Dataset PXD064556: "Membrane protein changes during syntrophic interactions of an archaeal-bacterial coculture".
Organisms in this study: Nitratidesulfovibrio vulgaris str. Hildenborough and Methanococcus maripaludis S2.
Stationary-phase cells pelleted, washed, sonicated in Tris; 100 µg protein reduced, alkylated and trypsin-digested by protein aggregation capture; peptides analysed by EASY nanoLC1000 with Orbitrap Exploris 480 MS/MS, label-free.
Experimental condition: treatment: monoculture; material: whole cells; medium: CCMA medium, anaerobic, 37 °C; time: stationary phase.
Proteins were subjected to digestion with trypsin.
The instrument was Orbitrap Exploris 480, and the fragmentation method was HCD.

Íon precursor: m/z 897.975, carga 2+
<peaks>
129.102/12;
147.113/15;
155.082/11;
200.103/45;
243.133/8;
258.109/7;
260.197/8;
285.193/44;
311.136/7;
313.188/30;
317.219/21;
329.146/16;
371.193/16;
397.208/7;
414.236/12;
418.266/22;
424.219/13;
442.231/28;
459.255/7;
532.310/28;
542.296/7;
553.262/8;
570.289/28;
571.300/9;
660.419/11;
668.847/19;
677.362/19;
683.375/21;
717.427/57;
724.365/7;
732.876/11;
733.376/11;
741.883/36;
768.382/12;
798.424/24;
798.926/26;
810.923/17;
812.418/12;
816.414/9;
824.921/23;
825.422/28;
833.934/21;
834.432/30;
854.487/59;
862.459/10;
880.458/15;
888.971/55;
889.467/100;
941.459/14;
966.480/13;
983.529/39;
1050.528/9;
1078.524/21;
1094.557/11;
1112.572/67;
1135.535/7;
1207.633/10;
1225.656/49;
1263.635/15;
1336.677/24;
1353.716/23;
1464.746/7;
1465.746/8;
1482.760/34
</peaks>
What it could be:
1. AGAIEQLEEHGKNTGIK (prob. 0.99)
PTMs: none | Formula: C76H127N23O27 | Calculated mass: 1793.9272 Da | Intensity explained: 87% | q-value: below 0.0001 | Protein: Signal recognition particle receptor FtsY (ftsY, Q6LZE6) | Residues: 217-233 | Taxon: Methanococcus maripaludis | Residues whose order the peaks leave open: G2-A3
Fragment matches:
129.102,y1-H2O
147.113,y1
200.103,b3
243.133,internal IE
258.109,internal EQ
260.197,y2
285.193,a4
313.188,b4
317.219,y3
371.193,internal IEQ
414.236,a5
418.266,y4
424.219,b5-H2O
442.231,b5
532.310,y5
542.296,a6
553.262,b6-NH3
570.289,b6
668.847,y12-NH3^2
677.362,y12^2
683.375,b7
717.427,y7
732.876,y13-H2O^2
733.376,y13-NH3^2
741.883,y13^2
768.382,b15^2
798.424,y14^2
798.926,y14^2 iso1
812.418,b8
816.414,b16-NH3^2
824.921,b16^2
825.422,b16^2 iso1
854.487,y8
862.459,y16^2
888.971,p-H2O^2
889.467,p-NH3^2
941.459,b9
983.529,y9
1050.528,a10
1078.524,b10
1094.557,y10-H2O
1112.572,y10
1135.535,b11
1225.656,y11
1263.635,b12
1336.677,y12-NH3
1353.716,y12
1464.746,y13-H2O
1465.746,y13-H2O iso1
1482.760,y13